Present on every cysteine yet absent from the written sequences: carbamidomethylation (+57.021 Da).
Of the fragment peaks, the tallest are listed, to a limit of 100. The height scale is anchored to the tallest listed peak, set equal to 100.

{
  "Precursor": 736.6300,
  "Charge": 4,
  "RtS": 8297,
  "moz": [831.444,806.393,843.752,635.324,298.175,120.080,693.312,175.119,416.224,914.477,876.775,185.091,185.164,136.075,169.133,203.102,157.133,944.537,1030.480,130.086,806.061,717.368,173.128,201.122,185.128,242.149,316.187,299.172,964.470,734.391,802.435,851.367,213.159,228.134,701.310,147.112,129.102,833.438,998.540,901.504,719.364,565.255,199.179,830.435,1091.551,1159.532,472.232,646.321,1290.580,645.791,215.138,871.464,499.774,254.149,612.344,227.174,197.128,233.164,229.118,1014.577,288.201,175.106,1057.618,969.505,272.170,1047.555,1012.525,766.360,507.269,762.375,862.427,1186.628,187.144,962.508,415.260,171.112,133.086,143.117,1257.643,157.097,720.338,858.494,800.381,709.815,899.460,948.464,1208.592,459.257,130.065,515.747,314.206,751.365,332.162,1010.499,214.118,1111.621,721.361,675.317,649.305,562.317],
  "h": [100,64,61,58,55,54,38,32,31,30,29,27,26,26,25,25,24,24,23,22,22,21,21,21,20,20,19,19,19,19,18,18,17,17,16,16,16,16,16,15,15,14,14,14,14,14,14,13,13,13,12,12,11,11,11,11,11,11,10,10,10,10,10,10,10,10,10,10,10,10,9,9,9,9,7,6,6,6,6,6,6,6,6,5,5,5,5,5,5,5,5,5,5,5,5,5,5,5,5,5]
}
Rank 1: TTLVIMERLQQVLQMESHIQSTSDR
P(correct): 99%
Backbone bonds with an ion: 18 of 24; Protein's organism: Homo sapiens; Measured neutral mass: 2942.491 Da; Order not shown by the fragments: Q10-V12, S21-D24
Ions assigned: 175.119 = y1, 565.255 = y5, 693.312 = y6, 806.393 = y7, 472.232 = y8 2+, 1030.480 = y9, 515.747 = y9 2+, 1159.532 = y10, 1290.580 = y11, 645.791 = y11 2+, 709.815 = y12 2+, 766.360 = y13 2+, 719.364 = y18 3+, 762.375 = y19 3+, 1208.592 = y20 2+, 806.061 = y20 3+, 843.752 = y21 3+, 876.775 = y22 3+, 914.477 = y23 3+, 203.102 = b2, 316.187 = b3, 415.260 = b4, 944.537 = b8, 1057.618 = b9, 675.317 = y6-H2O, 701.310 = y12-NH3 2+, 185.091 = b2-H2O, 298.175 = b3-H2O, 175.106 = a2, 314.206 = int(TLV)

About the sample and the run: Sample species: Homo sapiens. Experimental condition: run type: fraction series; strain: HEK293; material: cells; dose: 1 mg peptide; fraction: 03. The protease here was trypsin. Fragmentation by HCD.